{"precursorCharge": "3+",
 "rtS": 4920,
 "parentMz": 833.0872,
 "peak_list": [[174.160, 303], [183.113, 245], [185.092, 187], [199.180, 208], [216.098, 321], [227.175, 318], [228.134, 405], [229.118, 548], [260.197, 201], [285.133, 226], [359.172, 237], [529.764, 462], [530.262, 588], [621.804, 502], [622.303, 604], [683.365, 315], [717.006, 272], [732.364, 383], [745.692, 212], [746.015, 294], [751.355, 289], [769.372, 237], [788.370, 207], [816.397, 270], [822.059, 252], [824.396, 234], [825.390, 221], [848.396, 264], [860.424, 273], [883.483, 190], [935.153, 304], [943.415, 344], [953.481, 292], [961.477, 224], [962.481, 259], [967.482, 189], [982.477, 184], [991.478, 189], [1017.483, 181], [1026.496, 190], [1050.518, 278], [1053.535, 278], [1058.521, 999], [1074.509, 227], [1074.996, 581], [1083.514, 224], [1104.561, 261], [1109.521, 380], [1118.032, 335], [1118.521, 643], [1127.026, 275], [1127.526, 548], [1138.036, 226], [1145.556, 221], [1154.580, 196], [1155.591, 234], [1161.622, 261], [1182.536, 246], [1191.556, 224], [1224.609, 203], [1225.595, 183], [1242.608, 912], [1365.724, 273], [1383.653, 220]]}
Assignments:
  732.364 y7
  860.424 y8 +Q
  961.477 y9 +T
  1058.521 y10 +P
  529.764 y10²⁺
  1145.556 y11 +S
  1242.608 y12 +P
  621.804 y12²⁺
  227.175 b2 +IL
  1224.609 y12-H2O
  1225.595 y12-NH3
  199.180 a2
  530.262 y10²⁺ isotope
  622.303 y12²⁺ isotope
  962.481 y9 isotope
Peptide: ILLENLGEASSQPSPTQSAQEAAR
Est. probability: 90%
Chemical formula: C104H173N31O40
Theoretical neutral mass: 2496.2456 Da
Intensity explained: 32%
Bond coverage: 7 of 23
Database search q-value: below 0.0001
Precursor neutral mass: 2496.240 Da
Residues the ladder does not order: L3-Q12, S18-R24

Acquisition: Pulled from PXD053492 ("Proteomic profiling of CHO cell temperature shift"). Sample from Cricetulus griseus. Sample details: strain: CHO-K1 (monoclonal antibody producing); material: cells; medium: SFM-II; treatment: temperature shift to 31 °C. The proteins had been digested by trypsin. The instrument in this experiment was Orbitrap Eclipse; ions were fragmented by HCD.